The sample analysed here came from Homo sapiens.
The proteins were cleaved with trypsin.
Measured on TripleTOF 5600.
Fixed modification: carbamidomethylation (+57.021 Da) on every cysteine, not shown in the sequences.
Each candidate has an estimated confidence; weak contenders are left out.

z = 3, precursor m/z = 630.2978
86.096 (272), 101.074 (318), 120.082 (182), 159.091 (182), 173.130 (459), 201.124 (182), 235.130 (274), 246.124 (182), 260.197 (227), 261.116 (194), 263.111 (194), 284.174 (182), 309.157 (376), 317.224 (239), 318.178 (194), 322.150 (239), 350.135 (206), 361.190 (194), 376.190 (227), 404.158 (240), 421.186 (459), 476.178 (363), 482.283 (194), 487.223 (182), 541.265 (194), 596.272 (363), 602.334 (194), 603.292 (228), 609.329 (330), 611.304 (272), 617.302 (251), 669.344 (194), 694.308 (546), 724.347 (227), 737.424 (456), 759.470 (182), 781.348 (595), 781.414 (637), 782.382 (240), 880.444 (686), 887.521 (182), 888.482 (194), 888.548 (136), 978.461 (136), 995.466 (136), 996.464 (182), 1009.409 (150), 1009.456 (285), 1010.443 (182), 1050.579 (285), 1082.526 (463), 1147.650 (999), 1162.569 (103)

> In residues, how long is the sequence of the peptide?
Its length is 16 residues.

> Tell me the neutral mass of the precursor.
Subtract 1.00728 from the m/z and multiply the result by 3: 1887.872 Da.

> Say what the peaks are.
ion	m/z
y8	880.44
b5	694.31
b3	421.19
y5	609.33
b8	1009.46
Imm-L/I	86.10
y3	317.22
a2	322.15
y2	260.20
y6	724.35
int. YEG	350.14
Imm-W	159.09
y9	995.47

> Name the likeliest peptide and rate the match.
WYAICLSDVGDYEGIK
Est. probability: 99%

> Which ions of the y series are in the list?
y2, y3, y5, y6, y8 and y9.

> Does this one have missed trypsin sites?
No.